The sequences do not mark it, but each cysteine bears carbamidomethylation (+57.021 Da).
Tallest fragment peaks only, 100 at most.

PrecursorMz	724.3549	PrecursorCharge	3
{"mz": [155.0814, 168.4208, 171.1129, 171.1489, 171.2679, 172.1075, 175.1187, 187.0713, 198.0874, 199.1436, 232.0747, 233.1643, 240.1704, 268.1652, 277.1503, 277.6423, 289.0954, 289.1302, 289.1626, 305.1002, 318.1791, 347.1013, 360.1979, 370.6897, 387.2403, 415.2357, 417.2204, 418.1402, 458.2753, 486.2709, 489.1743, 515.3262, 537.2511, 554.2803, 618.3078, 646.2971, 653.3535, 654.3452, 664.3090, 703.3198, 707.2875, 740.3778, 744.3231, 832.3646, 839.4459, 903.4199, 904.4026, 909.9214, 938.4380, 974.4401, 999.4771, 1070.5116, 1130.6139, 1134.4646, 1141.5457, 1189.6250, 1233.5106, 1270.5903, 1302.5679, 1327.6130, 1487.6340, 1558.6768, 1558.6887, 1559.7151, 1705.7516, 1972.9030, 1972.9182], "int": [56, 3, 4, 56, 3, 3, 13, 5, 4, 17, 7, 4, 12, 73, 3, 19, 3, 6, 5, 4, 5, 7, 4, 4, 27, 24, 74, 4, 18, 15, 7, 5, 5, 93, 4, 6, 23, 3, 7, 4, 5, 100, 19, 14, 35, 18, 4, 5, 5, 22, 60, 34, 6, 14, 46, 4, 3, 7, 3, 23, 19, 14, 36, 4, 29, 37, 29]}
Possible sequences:
1. VVPGLFACGEAACVSVHGANR (firm, 99%)
PTMs: only the fixed ones | Chemical formula: C92H147N29O28S2 | From protein: Succinate dehydrogenase [ubiquinone] flavoprotein subunit, mitochondrial (BJF96_g2083, A0A2J8F223) | Organism: Verticillium dahliae | Neutral mass: 2170.043 Da
What each peak is: 175.1187 [y1], 289.1626 [y2], 360.1979 [y3], 417.2204 [y4], 554.2803 [y5], 277.6423 [y5^2], 653.3535 [y6], 740.3778 [y7], 370.6897 [y7^2], 839.4459 [y8], 999.4771 [y9], 1070.5116 [y10], 1141.5457 [y11], 1270.5903 [y12], 1327.6130 [y13], 664.3090 [y13^2], 1487.6340 [y14], 744.3231 [y14^2], 1558.6887 [y15], 1705.7516 [y16], 909.9214 [y17^2], 938.4380 [y18^2], 1972.9182 [y19], 199.1436 [b2], 537.2511 [y5-17], 171.1489 [a2], 155.0814 [int. PG], 171.1129 [int. GL], 187.0713 [int. GE], 232.0747 [int. AC], 268.1652 [int. PGL], 289.0954 [int. ACG], 318.1791 [int. GLF], 347.1013 [int. CGE], 415.2357 [int. PGLF], 418.1402 [int. ACGE], 486.2709 [int. PGLFA], 646.2971 [int. PGLFAC]

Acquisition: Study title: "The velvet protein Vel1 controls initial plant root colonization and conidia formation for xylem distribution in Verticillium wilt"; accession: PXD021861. The sample under study is from Verticillium dahliae JR2. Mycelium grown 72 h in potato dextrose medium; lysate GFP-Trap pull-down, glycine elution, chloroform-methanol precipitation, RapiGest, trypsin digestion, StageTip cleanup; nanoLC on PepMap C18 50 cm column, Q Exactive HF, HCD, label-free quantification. Recorded for this sample: strain: JR2; material: mycelium; medium: potato dextrose medium; time: 72 h growth; extract: GFP-Trap affinity pull-down. The digest was prepared with trypsin. Which instrument? Q Exactive HF. Fragment peaks have been charge-reduced to 1+ wherever their charge could be determined.